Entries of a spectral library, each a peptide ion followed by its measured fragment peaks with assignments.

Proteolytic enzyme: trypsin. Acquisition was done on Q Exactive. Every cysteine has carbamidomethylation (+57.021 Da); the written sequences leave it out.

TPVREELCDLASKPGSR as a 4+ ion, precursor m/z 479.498
129.102	67	?
133.043	12	immonium C(cam)
136.076	20	?
171.113	9	a2
175.119	12	y1
185.128	8	int(LA)
187.144	10	?
197.129	7	int(PV)
199.108	8	b2
208.616	28	y4++
215.139	22	int(EL-CO)
216.135	23	int(SK)
243.134	9	int(EL)
276.065	12	int(CD)
319.173	12	y3
351.699	14	y7++
373.697	21	?
389.149	9	int(LCD)
399.199	9	y4-NH3
408.241	10	y8++
416.225	100	y4
454.236	8	y16++++
500.232	33	?
520.292	13	?
544.322	9	y5
550.756	10	b9++
573.297	7	?
605.312	16	y16+++
611.315	17	int(PVREE)
631.353	25	y6
649.334	8	?
702.389	27	y7
713.367	7	?
718.396	28	?
724.399	9	int(PVREEL)
746.386	26	?
847.442	9	?
902.403	12	?
999.457	27	?
1100.510	12	b9
Confidence: 99%

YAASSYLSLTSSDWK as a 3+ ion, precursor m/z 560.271
129.102	7	y1-H2O
130.086	6	y1-NH3
136.076	100	immonium Y
147.113	10	y1
159.092	21	immonium W
173.129	19	int(LS-CO)
187.144	5	?
189.087	5	int(TS)
201.123	8	int(LS)
207.113	29	a2
223.108	6	int(SY-CO)
228.098	5	?
235.108	22	b2
251.103	8	int(SY)
288.171	8	?
290.098	6	int(SSD)
298.155	5	?
302.114	7	int(DW)
306.145	7	b3
316.166	6	y2-NH3
320.124	11	?
333.192	57	y2
375.167	7	b4-H2O
391.146	7	int(TSSD)
396.156	5	?
424.186	5	?
448.220	5	y3
462.200	8	b5-H2O
467.194	6	?
535.252	15	y4
538.230	5	?
549.232	5	?
622.283	23	y5
625.261	9	b6-H2O
705.323	6	y6-H2O
723.331	51	y6
836.415	12	y7
905.436	9	y8-H2O
923.449	25	y8
1096.545	5	?
Confidence: 99%

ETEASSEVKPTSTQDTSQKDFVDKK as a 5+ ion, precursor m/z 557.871
120.081	11	immonium F
129.102	100	y1-H2O
130.050	9	?
131.081	14	int(AS-CO)
140.070	26	?
147.076	11	?
147.113	12	y1
159.077	12	int(AS)
183.077	9	int(EA-H2O)
185.092	30	?
189.087	12	int(TS)
195.077	13	?
201.087	9	int(EA)
203.103	13	a2
213.087	19	b2-H2O
217.082	17	int(SE)
226.119	10	?
228.171	10	int(VK)
231.098	13	b2
244.129	15	int(KD)
275.208	46	y2
286.103	8	?
296.125	9	?
324.119	14	?
342.129	32	b3-H2O
413.167	11	b4-H2O
547.798	9	y9++
548.299	10	y9++ 13C
598.322	9	y10++
636.375	11	y5
655.831	28	y11++
711.354	12	y12-NH3++
719.867	12	y12++
751.396	17	y6
756.718	14	y20+++
770.382	11	y13++
879.496	10	y7
895.944	10	?
912.952	18	y16++
1036.463	13	?
Confidence: 99%